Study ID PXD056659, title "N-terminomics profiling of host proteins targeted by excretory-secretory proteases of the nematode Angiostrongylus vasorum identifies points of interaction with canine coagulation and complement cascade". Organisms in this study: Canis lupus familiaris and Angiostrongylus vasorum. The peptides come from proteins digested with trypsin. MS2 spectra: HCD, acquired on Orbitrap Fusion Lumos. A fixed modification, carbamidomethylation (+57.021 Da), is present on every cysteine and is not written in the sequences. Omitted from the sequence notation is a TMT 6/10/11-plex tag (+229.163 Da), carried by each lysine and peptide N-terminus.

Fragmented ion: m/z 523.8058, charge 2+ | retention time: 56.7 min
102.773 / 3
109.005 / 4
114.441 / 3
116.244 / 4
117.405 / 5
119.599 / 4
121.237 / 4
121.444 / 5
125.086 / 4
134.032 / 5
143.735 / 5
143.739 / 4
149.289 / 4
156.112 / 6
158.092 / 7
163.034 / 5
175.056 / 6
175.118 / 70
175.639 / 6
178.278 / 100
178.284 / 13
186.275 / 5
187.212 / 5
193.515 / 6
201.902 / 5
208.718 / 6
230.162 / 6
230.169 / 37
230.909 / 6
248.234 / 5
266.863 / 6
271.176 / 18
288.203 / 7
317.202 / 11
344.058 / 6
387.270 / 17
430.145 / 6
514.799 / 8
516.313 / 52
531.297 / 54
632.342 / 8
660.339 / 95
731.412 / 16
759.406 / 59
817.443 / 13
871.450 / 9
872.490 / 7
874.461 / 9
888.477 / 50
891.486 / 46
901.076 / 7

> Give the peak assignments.
m/z 158.092: y(1)-17
m/z 175.118: y(1)
m/z 230.169: tag ion
m/z 271.176: y(2)-17
m/z 288.203: y(2)
m/z 317.202: b(1)
m/z 387.270: y(3)
m/z 514.799: prec-18^2+
m/z 516.313: y(4)
m/z 531.297: b(3)
m/z 632.342: a(4)
m/z 660.339: b(4)
m/z 731.412: a(5)
m/z 759.406: b(5)
m/z 872.490: b(6)

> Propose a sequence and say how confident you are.
SVDEVLR - high

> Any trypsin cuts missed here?
Zero.

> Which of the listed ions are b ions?
b1, b3, b4, b5 and b6.

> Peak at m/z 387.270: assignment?
Peak at m/z 387.270, assigned y(3): the last 3 residues (VLR), charge 1+.